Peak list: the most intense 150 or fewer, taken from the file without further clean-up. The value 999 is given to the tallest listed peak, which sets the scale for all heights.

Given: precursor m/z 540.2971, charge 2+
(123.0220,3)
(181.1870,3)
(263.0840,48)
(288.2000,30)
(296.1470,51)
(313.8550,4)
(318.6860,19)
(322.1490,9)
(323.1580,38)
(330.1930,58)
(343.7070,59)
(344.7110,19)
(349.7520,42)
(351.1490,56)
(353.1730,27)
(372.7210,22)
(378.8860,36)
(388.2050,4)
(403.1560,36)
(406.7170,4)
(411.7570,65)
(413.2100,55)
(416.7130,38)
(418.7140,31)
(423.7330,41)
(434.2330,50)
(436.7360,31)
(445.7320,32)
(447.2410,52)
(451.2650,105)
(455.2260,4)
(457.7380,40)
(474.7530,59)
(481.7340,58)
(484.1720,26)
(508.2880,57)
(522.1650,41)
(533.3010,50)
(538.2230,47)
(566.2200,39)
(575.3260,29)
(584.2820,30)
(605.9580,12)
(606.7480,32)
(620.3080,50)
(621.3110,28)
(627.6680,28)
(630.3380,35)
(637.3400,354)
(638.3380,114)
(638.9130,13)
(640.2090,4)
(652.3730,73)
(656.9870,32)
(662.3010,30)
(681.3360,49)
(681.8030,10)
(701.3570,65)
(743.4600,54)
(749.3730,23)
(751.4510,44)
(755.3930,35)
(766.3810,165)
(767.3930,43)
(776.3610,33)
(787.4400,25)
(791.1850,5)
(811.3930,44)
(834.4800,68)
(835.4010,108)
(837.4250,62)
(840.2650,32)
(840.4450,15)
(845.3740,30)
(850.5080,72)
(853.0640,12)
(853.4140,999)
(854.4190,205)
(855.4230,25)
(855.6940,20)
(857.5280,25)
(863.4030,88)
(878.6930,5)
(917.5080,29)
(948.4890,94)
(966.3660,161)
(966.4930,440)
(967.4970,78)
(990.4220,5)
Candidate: LLSEWYIR
Assignment confidence: more likely than not, 75%
Alternatives: LLSEWYLR (less likely, 20%)
Leucine and isoleucine cannot be told apart here.
Precursor neutral mass: 1078.580 Da
Peak assignments, assuming the first: 853.41 -> y6 | 966.49 -> y7 | 637.34 -> y4 | 854.42 -> y6 M+1 | 766.38 -> y5 | 638.34 -> y4 M+1 | 835.40 -> y6-H2O | 451.27 -> y3 | 948.49 -> y7-H2O | 967.50 -> y7 M+1 | 620.31 -> y4-NH3 | 434.23 -> y3-NH3 | 566.22 -> int SEWY | 403.16 -> int SEW | 288.20 -> y2 | 621.31 -> y4-NH3 M+1 | 855.42 -> y6 M+2

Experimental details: Digested with trypsin. Data were collected on timsTOF Pro.